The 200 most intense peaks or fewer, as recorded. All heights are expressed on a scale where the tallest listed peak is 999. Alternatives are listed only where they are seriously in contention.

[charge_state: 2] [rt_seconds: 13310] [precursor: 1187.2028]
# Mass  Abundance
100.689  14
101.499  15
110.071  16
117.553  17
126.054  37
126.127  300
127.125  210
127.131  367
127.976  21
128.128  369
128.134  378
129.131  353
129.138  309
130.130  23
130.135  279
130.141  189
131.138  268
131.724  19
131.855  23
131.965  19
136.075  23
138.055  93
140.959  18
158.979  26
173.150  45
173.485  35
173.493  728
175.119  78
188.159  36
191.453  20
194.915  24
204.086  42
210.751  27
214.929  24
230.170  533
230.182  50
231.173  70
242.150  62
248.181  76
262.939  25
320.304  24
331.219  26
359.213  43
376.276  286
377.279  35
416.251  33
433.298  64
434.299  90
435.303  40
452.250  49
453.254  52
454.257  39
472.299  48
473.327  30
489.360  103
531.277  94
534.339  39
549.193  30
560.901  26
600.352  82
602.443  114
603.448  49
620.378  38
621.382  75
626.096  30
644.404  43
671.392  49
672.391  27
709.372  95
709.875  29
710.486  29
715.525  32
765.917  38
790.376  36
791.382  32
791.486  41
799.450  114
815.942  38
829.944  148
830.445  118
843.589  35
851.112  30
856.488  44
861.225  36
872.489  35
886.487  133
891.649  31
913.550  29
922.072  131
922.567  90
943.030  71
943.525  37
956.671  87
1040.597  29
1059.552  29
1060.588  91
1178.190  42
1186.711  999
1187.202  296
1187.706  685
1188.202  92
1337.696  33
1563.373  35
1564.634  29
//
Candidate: [TMT6plex]-WDGK[TMT6plex]DLEDLQILIK[TMT6plex] [0.99]
Modified residues: a TMT 6/10/11-plex tag on the N-terminus, a TMT 6/10/11-plex tag on K4 and a TMT 6/10/11-plex tag on K14; Theoretical neutral mass: 2372.3924 Da; Cleavages seen: 9 of 13; Residues the ladder does not order: G3-D5, L6-D8
Peak assignments: 126.13 [reporter]; 127.13 [reporter]; 127.13 [reporter]; 128.13 [reporter]; 128.13 [reporter]; 129.13 [reporter]; 129.14 [reporter]; 130.13 [reporter]; 130.14 [reporter]; 130.14 [reporter]; 131.14 [reporter]; 230.17 [intact tag]; 231.17 [intact tag isotope]; 376.28 [y1]; 377.28 [y1 isotope]; 416.25 [b1]; 489.36 [y2]; 531.28 [b2]; 602.44 [y3]; 603.45 [y3 isotope]; 709.37 [b8 2+]; 709.88 [b8 2+ isotope]; 715.53 [y4]; 765.92 [b9 2+]; 829.94 [b10 2+]; 830.45 [b10 2+ isotope]; 843.59 [y5]; 886.49 [b11 2+]; 913.55 [y12-NH3 2+]; 922.07 [y12 2+]; 922.57 [y12 2+ isotope]; 943.03 [b12 2+]; 943.53 [b12 2+ isotope]; 956.67 [y6]; 1060.59 [b5]; 1178.19 [precursor-H2O 2+]; 1187.20 [precursor 2+]; 1187.71 [precursor 2+ isotope]; 1188.20 [precursor 2+ 2nd isotope]

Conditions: The biological material was derived from Sus scrofa domesticus. The protease used was trypsin. Mass spectrometer Orbitrap Fusion, fragmentation HCD.